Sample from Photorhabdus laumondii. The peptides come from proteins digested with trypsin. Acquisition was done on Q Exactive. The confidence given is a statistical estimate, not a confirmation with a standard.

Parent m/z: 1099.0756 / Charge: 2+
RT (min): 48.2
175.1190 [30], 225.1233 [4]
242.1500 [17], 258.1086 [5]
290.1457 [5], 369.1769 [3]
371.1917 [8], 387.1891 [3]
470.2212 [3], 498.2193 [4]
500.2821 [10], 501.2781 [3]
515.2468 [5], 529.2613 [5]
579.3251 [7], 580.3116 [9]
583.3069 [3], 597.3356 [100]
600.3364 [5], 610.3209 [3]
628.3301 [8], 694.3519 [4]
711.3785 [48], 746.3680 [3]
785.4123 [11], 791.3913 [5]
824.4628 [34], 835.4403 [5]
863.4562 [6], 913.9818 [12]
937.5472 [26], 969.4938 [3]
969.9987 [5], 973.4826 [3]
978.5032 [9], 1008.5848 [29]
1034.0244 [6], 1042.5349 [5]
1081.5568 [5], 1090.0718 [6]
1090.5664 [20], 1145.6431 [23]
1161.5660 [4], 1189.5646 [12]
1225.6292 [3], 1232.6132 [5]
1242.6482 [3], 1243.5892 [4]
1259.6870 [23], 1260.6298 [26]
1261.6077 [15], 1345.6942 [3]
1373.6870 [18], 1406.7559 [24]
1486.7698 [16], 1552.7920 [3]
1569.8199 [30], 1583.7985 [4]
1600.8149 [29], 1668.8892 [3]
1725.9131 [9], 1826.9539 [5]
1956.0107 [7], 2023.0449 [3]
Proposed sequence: IQETGVYFNHAIINPPIDR 99%
Modifications: none
Calculated mass: 2196.1328 Da
Mass error: +1.8 ppm
Intensity explained: 89%
Backbone bonds with an ion: 17 of 18
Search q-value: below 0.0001
Neutral mass: 2196.137 Da
Fragment matches:
175.1190,y1
225.1233,b2-NH3
242.1500,b2
258.1086,int(QE)
290.1457,y2
371.1917,b3
387.1891,int(ETGV)
470.2212,int(FNHA)
500.2821,y4
501.2781,y4 isotope
529.2613,b5
579.3251,y5-H2O
580.3116,y5-NH3
597.3356,y5
600.3364,a6
610.3209,b6-H2O
628.3301,b6
694.3519,y6-NH3
711.3785,y6
785.4123,y13++
791.3913,b7
824.4628,y7
863.4562,y15++
913.9818,y16++
937.5472,y8
969.4938,y17-H2O++
969.9987,y17-NH3++
978.5032,y17++
1008.5848,y9
1034.0244,y18-NH3++
1042.5349,y18++
1090.0718,parent-H2O++
1090.5664,parent-NH3++
1145.6431,y10
1161.5660,a10
1189.5646,b10
1259.6870,y11
1345.6942,a12
1373.6870,b12
1406.7559,y12
1486.7698,b13
1552.7920,y13-NH3
1569.8199,y13
1583.7985,b14-NH3
1600.8149,b14
1668.8892,y14
1725.9131,y15
1826.9539,y16
1956.0107,y17
2023.0449,b18